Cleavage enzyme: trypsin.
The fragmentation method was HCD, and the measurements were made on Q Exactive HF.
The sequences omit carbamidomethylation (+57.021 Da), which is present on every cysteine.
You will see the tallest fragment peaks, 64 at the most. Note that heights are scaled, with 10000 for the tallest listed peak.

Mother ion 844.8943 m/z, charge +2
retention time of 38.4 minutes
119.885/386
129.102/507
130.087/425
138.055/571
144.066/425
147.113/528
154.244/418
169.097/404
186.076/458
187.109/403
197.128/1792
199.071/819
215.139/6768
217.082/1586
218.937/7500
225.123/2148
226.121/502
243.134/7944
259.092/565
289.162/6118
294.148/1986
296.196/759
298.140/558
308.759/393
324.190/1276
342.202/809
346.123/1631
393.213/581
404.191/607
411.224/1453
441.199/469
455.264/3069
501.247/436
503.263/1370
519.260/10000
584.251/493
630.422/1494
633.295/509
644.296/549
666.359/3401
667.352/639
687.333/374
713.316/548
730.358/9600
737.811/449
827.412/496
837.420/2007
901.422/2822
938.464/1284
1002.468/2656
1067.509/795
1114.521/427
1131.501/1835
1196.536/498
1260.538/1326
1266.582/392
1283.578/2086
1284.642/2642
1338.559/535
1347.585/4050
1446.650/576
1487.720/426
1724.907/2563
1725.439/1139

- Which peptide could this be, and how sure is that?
  - ELVSEETGNPNPQM(ox)K (99%)

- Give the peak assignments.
  147.113: y1, 294.148: y2, 519.260: y4, 730.358: y6, 901.422: y8, 1002.468: y9, 1131.501: y10, 1347.585: y12, 1446.650: y13, 243.134: b2, 342.202: b3, 129.102: y1-H2O, 130.087: y1-NH3, 455.264: y4-CH4SO, 501.247: y4-H2O, 666.359: y6-CH4SO, 837.420: y8-CH4SO, 938.464: y9-CH4SO, 1067.509: y10-CH4SO, 225.123: b2-H2O, 324.190: b3-H2O, 411.224: b4-H2O, 215.139: a2, 169.097: VS-H2O internal, 187.109: VS internal, 199.071: SE-H2O internal, 217.082: SE internal, 226.121: PQ internal, 259.092: EE internal, 346.123: SEE internal, 584.251: PNPQM(ox) internal